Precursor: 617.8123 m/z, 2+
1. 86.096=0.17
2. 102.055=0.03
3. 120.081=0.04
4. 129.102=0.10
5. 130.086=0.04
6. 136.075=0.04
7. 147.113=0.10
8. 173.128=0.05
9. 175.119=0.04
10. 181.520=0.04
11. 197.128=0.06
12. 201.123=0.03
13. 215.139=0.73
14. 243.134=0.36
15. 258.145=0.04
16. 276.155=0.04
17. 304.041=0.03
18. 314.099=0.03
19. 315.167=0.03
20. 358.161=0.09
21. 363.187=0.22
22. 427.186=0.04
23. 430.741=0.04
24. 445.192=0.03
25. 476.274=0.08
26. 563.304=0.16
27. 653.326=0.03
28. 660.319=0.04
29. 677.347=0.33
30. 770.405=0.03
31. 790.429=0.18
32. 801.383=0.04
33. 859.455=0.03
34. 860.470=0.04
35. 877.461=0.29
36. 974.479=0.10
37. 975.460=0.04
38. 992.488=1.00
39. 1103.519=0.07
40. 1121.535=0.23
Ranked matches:
- LEDSLNSLSEK 0.99
Modified residues: none | Cleavages seen: 10 of 10 | Measured neutral mass: 1233.610 Da | Order not shown by the fragments: none
Fragment ions:
ion	m/z
immonium L/I	86.096
immonium E	102.055
y1-H2O	129.102
y1-NH3	130.086
y1	147.113
internal SL-CO	173.128
internal SL	201.123
a2	215.139
b2	243.134
y2-H2O	258.145
y2	276.155
internal SLN	315.167
b3	358.161
y3	363.187
b4-H2O	427.186
b4	445.192
y4	476.274
y5	563.304
y6-NH3	660.319
y6	677.347
y7	790.429
y8-H2O	859.455
y8	877.461
y9-H2O	974.479
y9-NH3	975.460
y9	992.488
y10-H2O	1103.519
y10	1121.535

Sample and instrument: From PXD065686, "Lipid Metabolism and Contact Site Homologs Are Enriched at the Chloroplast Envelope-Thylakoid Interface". Species sampled: Lathyrus oleraceus. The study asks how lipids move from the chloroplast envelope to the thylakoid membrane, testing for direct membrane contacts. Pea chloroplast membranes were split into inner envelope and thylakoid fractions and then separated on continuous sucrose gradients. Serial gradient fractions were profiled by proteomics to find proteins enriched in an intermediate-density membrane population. Conditions of this sample: material: chloroplast membrane fraction; extract: sucrose gradient membrane fraction, in-gel tryptic digest. The digest was prepared with trypsin. Which instrument? Orbitrap Eclipse.